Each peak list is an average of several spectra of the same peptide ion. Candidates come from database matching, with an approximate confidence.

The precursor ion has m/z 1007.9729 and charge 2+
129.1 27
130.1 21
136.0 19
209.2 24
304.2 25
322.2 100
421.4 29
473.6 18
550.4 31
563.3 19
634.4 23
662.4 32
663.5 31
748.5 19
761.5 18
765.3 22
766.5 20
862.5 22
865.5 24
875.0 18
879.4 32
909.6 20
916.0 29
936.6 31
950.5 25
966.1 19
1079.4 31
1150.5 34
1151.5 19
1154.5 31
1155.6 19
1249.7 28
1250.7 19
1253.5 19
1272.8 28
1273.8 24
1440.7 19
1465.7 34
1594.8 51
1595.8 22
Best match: LAHVESEVAEANMAAEESK (very high, 99%)
Chemical formula: C83H135N23O33S
Monoisotopic mass: 2013.9313 Da
Intensity explained: 65%
Bond coverage: 12 of 18
Residues the ladder does not order: L1-A2, S6-E7, A15-K19
Labelled peaks:
129.1 27 y1-H2O
130.1 21 ?
136.0 19 ?
209.2 24 ?
304.2 25 b3-H2O
322.2 100 b3
421.4 29 b4
473.6 18 ?
550.4 31 b5
563.3 19 y5
634.4 23 y6
662.4 32 ?
663.5 31 ?
748.5 19 b7-H2O or y7-NH3
761.5 18 ?
765.3 22 y7
766.5 20 b7
862.5 22 y8-NH3
865.5 24 b8
875.0 18 ?
879.4 32 y8
909.6 20 ?
916.0 29 y17++
936.6 31 b9
950.5 25 y9
966.1 19 ?
1079.4 31 y10
1150.5 34 y11
1151.5 19 y11 13C
1154.5 31 ?
1155.6 19 ?
1249.7 28 y12
1250.7 19 ?
1253.5 19 ?
1272.8 28 ?
1273.8 24 ?
1440.7 19 ?
1465.7 34 y14
1594.8 51 y15
1595.8 22 y15 13C

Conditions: organism=Zea mays. Peptide fragmentation: HCD. Fragment tolerance: 0.5 m/z.